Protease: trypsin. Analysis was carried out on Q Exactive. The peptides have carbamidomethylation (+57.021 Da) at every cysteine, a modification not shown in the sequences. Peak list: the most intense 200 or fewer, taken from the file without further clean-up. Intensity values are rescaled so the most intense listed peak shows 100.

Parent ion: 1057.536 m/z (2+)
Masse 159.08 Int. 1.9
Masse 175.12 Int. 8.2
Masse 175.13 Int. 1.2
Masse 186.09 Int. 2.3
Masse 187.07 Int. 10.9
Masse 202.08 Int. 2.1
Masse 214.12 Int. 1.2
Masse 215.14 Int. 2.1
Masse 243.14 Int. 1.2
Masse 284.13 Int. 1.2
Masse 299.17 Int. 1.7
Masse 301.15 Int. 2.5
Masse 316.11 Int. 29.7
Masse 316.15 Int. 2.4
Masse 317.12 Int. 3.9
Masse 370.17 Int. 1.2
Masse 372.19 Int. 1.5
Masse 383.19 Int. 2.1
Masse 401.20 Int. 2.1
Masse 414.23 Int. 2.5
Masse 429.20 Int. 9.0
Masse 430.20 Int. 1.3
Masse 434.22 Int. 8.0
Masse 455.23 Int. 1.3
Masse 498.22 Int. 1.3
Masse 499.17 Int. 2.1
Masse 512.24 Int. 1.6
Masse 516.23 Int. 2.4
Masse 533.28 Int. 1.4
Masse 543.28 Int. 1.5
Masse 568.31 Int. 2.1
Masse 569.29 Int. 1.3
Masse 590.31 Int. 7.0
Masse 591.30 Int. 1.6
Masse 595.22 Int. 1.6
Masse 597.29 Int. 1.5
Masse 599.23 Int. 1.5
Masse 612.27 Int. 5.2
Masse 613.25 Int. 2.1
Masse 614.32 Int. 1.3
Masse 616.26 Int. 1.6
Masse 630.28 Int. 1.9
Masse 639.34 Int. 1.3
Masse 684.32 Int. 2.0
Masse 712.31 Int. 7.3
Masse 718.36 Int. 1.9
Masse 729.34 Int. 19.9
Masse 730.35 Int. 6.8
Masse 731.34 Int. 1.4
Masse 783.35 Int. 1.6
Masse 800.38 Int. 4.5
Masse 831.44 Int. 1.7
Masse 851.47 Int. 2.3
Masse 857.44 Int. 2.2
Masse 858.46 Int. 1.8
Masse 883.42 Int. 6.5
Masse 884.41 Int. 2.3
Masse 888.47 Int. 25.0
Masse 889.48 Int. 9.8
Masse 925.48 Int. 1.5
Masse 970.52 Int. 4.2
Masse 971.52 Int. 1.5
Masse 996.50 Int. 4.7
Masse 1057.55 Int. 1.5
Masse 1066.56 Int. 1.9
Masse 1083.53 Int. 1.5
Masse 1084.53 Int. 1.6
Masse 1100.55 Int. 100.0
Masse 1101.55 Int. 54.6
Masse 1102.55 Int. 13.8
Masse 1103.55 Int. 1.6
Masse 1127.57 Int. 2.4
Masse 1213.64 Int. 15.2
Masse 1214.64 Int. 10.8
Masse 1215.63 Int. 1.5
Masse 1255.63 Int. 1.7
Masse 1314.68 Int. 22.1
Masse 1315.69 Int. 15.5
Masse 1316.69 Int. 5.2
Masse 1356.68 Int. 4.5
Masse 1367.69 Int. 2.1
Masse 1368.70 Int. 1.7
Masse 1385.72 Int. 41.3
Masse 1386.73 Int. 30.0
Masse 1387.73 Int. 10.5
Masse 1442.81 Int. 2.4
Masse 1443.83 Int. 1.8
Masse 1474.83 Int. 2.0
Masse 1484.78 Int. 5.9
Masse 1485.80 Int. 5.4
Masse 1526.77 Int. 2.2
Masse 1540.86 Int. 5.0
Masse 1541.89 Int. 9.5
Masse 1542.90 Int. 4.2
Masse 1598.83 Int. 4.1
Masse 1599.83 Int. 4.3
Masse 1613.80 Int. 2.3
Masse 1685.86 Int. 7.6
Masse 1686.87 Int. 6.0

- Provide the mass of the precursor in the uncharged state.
  2113.057 Da, from (m/z − 1.00728) × 2.

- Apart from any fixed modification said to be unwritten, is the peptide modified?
  The answer is no.

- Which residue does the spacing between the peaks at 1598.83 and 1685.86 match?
  Taking the difference yields 87.03, in agreement with serine (S), residue mass 87.03.

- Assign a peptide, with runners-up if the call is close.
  {"DAEISNVATLPDGLQGVCVR": "99%"}

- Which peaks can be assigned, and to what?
  175.12,y1
434.22,y3
533.28,y4
590.31,y5
718.36,y6
831.44,y7
888.47,y8
1100.55,y10
1213.64,y11
1314.68,y12
1385.72,y13
1484.78,y14
1598.83,y15
1685.86,y16
187.07,b2
316.11,b3
429.20,b4
516.23,b5
630.28,b6
729.34,b7
800.38,b8
1083.53,y10-17
1367.69,y13-18
498.22,b5-18
612.27,b6-18
613.25,b6-17
712.31,b7-17
783.35,b8-17
883.42,b9-18
996.50,b10-18
159.08,a2
401.20,a4
186.09,int. QG
202.08,int. SN
214.12,int. NV
215.14,int. TL
243.14,int. EI
299.17,int. GLQ
301.15,int. SNV
372.19,int. SNVA
383.19,int. LPDG
414.23,int. ISNV
317.12,b3 iso1
430.20,b4 iso1
730.35,b7 iso1
1084.53,y10-17 iso1
1101.55,y10 iso1
1102.55,y10 iso2
1103.55,y10 iso3
1214.64,y11 iso1
1315.69,y12 iso1
1316.69,y12 iso2
1368.70,y13-18 iso1
1386.73,y13 iso1
1387.73,y13 iso2
1485.80,y14 iso1
1599.83,y15 iso1
1686.87,y16 iso1

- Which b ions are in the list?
  b2, b3, b4, b5, b6, b7 and b8.